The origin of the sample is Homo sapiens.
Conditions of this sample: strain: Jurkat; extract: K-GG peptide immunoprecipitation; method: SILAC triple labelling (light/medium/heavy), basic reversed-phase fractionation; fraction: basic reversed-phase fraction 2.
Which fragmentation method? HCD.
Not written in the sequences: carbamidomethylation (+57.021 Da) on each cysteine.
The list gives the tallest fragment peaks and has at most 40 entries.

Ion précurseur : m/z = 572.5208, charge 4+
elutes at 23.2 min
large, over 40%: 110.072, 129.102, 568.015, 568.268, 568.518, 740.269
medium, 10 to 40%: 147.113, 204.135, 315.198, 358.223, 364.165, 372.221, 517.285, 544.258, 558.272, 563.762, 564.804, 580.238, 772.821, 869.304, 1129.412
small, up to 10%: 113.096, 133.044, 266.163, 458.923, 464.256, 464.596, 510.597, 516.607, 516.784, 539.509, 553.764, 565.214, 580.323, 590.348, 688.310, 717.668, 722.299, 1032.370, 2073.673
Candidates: {"(carb)-HRRIHTGTRPYECSECGK": "secure"}
Formula: C92H147N35O30S2 | Precursor mass error: +2.0 ppm | Source protein: Zinc finger protein 551 (ZNF551, Q7Z340) | Species: Homo sapiens | Neutral mass: 2286.054 Da | Order not fixed by the main ion series: H1-H5, G7-R9, S14-E15
Assignments:
  568.27 precursor-17(4+)
  568.52 precursor-17(4+)+i
  568.02 precursor-18(4+)
  110.07 imm H
  740.27 y6
  129.10 y1-18
  580.24 y5
  869.30 y7
  364.17 y3
  772.82 y13(2+)
  1129.41 y9
  147.11 y1
  204.14 y2
  516.61 b12(3+)
  722.30 y12(2+)
  565.21 y9(2+)
  133.04 imm C(cam)
  1032.37 y8